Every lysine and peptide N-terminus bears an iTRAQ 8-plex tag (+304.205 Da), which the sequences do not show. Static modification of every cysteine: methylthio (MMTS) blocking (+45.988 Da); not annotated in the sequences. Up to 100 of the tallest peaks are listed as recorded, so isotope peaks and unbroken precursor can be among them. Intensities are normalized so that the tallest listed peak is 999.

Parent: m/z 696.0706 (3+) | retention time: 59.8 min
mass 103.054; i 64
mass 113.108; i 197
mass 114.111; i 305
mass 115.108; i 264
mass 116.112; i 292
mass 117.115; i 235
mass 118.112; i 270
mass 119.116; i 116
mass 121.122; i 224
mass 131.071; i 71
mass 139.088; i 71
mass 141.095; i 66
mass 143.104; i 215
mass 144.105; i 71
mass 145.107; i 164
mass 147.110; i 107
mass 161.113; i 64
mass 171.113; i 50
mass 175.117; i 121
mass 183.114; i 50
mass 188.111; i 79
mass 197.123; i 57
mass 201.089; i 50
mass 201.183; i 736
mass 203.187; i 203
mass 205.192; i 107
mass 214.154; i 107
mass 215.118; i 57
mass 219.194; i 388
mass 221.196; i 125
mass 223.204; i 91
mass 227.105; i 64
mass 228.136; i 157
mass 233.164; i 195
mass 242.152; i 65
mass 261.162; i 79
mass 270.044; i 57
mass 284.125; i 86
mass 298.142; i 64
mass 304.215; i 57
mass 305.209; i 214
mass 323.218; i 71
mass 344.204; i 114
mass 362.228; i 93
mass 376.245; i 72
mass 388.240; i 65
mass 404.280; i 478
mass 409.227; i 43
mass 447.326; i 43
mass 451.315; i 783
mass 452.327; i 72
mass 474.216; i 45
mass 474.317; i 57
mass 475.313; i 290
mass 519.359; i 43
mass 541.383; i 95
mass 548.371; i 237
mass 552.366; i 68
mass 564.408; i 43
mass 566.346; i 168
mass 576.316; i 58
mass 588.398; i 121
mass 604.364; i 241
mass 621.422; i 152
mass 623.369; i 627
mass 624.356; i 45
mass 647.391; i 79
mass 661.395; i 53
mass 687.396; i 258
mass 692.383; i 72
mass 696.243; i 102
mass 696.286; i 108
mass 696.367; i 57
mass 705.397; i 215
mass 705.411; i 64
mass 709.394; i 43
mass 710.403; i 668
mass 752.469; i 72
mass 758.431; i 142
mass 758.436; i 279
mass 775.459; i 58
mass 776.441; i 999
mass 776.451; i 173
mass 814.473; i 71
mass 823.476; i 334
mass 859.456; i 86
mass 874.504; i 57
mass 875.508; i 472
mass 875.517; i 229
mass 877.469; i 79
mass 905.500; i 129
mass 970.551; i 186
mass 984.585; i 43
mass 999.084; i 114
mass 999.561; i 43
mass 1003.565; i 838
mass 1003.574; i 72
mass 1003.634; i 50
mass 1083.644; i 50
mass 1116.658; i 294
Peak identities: 451.315 y1 +K, 566.346 y2 +D, 623.369 y3 +G, 710.403 y4 +S, 823.476 y5 +I, 970.551 y6 +F, 1083.644 y7 +L, 404.280 b1 +V, 475.313 b2 +A, 604.364 b3 +E, 705.411 b4 +T, 776.441 b5 +A, 875.517 b6 +V, 1003.574 b7 +Q, 1116.658 b8 +L, 692.383 y4-H2O, 687.396 b4-H2O, 758.436 b5-H2O, 447.326 a2, 171.113 AV internal, 201.089 AE internal, 214.154 QL-CO internal, 228.136 VQ internal, 233.164 LF-CO internal, 242.152 QL internal, 261.162 LF internal, 113.108 tag reporter, 114.111 tag reporter, 115.108 tag reporter, 116.112 tag reporter, 117.115 tag reporter, 118.112 tag reporter, 119.116 tag reporter, 121.122 tag reporter
Ranking:
#1 VAETAVQLFISGDK: 99%
Calculated monoisotopic mass: 2085.1931 Da | Share of listed intensity explained: 52% | Bond coverage: 13 of 13 | Protein: Eukaryotic peptide chain release factor subunit 1 (ETF1, P62495) | Location: 205-218 | Taxon: Homo sapiens | Observed mass: 2085.190 Da | Order not fixed by the main ion series: none

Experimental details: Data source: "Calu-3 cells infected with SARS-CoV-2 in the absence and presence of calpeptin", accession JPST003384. Taxonomy: Homo sapiens. The study examines how the proteome of the human lung adenocarcinoma cell line Calu-3 changes on SARS-CoV-2 infection. Infection was done with and without calpeptin, a cysteine protease inhibitor that acts on the viral protease Mpro and on host cathepsin L and calpain. Each sample was fractionated, apparently by cation exchange, and the fractions were analysed by LC-MS/MS. Cleavage enzyme: trypsin. Which instrument? TripleTOF 5600.